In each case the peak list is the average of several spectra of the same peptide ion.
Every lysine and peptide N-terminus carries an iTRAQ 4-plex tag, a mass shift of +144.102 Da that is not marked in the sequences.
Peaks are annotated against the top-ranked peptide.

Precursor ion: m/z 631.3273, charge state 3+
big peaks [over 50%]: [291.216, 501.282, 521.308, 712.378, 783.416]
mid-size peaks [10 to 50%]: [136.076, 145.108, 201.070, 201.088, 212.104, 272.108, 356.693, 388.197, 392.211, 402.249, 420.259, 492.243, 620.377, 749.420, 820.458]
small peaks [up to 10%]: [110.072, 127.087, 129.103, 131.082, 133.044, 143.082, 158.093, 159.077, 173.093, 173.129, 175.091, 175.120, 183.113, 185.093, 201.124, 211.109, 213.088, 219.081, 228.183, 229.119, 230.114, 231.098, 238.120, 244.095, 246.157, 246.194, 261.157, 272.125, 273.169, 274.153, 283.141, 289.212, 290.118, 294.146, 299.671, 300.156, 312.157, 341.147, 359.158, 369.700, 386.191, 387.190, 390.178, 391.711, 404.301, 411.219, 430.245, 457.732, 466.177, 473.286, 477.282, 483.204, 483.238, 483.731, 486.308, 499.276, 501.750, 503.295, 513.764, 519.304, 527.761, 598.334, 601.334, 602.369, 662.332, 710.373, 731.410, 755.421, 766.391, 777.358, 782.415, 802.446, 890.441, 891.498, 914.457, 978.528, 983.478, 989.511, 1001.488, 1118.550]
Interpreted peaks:
- int SA-CO, 131.08
- int AA, 143.08
- tag ion, 145.11
- int SA, 159.08
- int AE-CO, 173.09
- int VT-CO, 173.13
- int VT-H2O, 183.11
- int MS-H2O, 201.07
- int AE, 201.09
- int VT, 201.12
- int PN, 212.10
- int TE-H2O, 213.09
- int MS, 219.08
- int DL, 229.12
- int SAA, 230.11
- int TE, 231.10
- y3++, 261.16
- int AMS-H2O, 272.11
- int AAE, 272.13
- b1, 273.17
- int PNA, 283.14
- int AMS, 290.12
- y1, 291.22
- int AEV, 300.16
- int SAAE, 359.16
- b2, 388.20
- y2-H2O, 402.25
- y2, 420.26
- a3, 473.29
- b3, 501.28
- y3-H2O, 503.30
- y3, 521.31
- b4, 598.33
- y4-H2O, 602.37
- y4, 620.38
- b5, 712.38
- y5-H2O, 731.41
- y5, 749.42
- a6, 755.42
- b6-NH3, 766.39
- b6, 783.42
- y6-H2O, 802.45
- y6, 820.46
- y7, 891.50
- b7, 914.46
- y8, 978.53
- b8-H2O, 983.48
- b8, 1001.49
Hits:
1) QDLPNAMSAAEVTEK: 99%
PTMs: only the fixed ones | Chemical formula: C74[13C]6H134N20[15N]2O28S | Calculated mass: 1890.9601 Da | Intensity explained: 74% | Bonds covered: 14 of 14 | From protein: ADP-ribosylation factor 1 (ARF1, Q7KQL3) | Residues the ladder does not order: none

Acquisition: The origin of the sample is Plasmodium falciparum. Peptide fragmentation: HCD.